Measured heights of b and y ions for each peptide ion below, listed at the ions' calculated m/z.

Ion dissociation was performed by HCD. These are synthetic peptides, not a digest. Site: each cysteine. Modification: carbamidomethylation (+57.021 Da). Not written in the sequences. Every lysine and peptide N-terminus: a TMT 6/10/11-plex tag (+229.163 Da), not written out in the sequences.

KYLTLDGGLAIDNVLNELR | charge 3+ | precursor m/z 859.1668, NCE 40
(175.119 280) <y1>
(288.203 290) <y2>
(294.218 120) <b1^2>
(375.749 250) <b2^2>
(417.246 50) <y3>
(432.291 380) <b3^2>
(482.815 460) <b4^2>
(531.289 110) <y4>
(539.357 160) <b5^2>
(587.428 140) <b1>
(596.871 840) <b6^2>
(625.381 350) <b7^2>
(644.373 200) <y5>
(653.892 1000) <b8^2>
(710.434 380) <b9^2>
(743.441 90) <y6>
(745.953 290) <b10^2>
(750.491 90) <b2>
(802.495 30) <b11^2>
(857.484 630) <y7>
(860.008 120) <b12^2>
(863.576 90) <b3>
(917.030 70) <b13^2>
(964.623 90) <b4>
(972.511 430) <y8>
(1077.707 20) <b5>
(1085.595 260) <y9>
(1156.632 340) <y10>
(1192.734 130) <b6>
(1249.756 40) <b7>
(1269.716 50) <y11>
(1306.777 140) <b8>
(1326.738 60) <y12>
(1383.759 270) <y13>
(1419.861 50) <b9>
(1490.898 20) <b10>
(1498.786 90) <y14>
(1611.870 40) <y15>
(1712.918 30) <y16>

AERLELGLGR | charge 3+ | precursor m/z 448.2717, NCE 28
(175.119 560) <y1>
(232.140 180) <y2>
(258.169 140) <y5^2>
(293.679 980) <b3^2>
(301.207 100) <b1>
(345.224 120) <y3>
(350.221 90) <b4^2>
(379.232 30) <y7^2>
(402.246 1000) <y4>
(414.742 920) <b5^2>
(430.250 200) <b2>
(457.283 400) <y8^2>
(471.285 110) <b6^2>
(499.795 300) <b7^2>
(515.330 610) <y5>
(521.804 60) <y9^2>
(556.337 430) <b8^2>
(584.848 600) <b9^2>
(644.373 140) <y6>
(757.457 150) <y7>

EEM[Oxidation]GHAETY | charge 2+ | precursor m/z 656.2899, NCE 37
(182.081 140) <y1>
(283.129 170) <y2>
(359.213 70) <b1>
(415.189 1000) <b5^2>
(450.708 360) <b6^2>
(488.255 150) <b2>
(515.229 370) <b7^2>
(565.753 60) <b8^2>
(620.267 30) <y5>
(635.291 150) <b3>
(677.289 20) <y6>
(692.312 450) <b4>
(829.371 140) <b5>
(900.408 40) <b6>
(1029.451 10) <b7>

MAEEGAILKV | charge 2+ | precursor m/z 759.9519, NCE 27
(361.211 350) <b1>
(432.248 180) <b2>
(475.344 230) <y2>
(561.290 250) <b3>
(588.428 230) <y3>
(690.333 280) <b4>
(701.412 1000) <b9^2>
(747.354 60) <b5>
(772.549 40) <y5>
(818.392 130) <b6>
(829.571 240) <y6>
(931.476 150) <b7>
(958.613 120) <y7>
(1044.560 90) <b8>
(1087.656 90) <y8>
(1158.693 140) <y9>

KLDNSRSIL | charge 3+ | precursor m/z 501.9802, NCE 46
(132.102 130) <y1>
(245.186 50) <y2>
(294.218 180) <b1^2>
(350.760 100) <b2^2>
(408.273 1000) <b3^2>
(465.295 380) <b4^2>
(488.319 50) <y4>
(508.811 320) <b5^2>
(575.351 70) <y5>
(587.428 50) <b1>
(689.394 320) <y6>
(804.421 100) <y7>
(815.539 30) <b3>
(917.505 80) <y8>
(1016.614 20) <b5>

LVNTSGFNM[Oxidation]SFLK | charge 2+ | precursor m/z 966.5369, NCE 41
(343.254 1000) <b1>
(376.276 630) <y1>
(442.323 470) <b2>
(489.360 260) <y2>
(556.366 350) <b3>
(636.428 260) <y3>
(657.413 170) <b4>
(723.460 190) <y4>
(744.445 130) <b5>
(801.467 200) <b6>
(948.535 130) <b7>
(1062.578 140) <b8>
(1188.628 10) <y8>

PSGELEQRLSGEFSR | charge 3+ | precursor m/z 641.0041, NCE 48
(175.119 1000) <y1>
(262.151 150) <y2>
(409.219 350) <y3>
(414.255 180) <b2>
(471.276 320) <b3>
(476.254 30) <y8^2>
(538.262 60) <y4>
(540.283 90) <y9^2>
(563.806 40) <b8^2>
(595.283 180) <y5>
(600.319 940) <b4>
(661.347 20) <y11^2>
(682.315 320) <y6>
(713.403 250) <b5>
(756.896 30) <b12^2>
(795.400 240) <y7>
(797.895 20) <y14^2>
(842.446 170) <b6>
(970.504 40) <b7>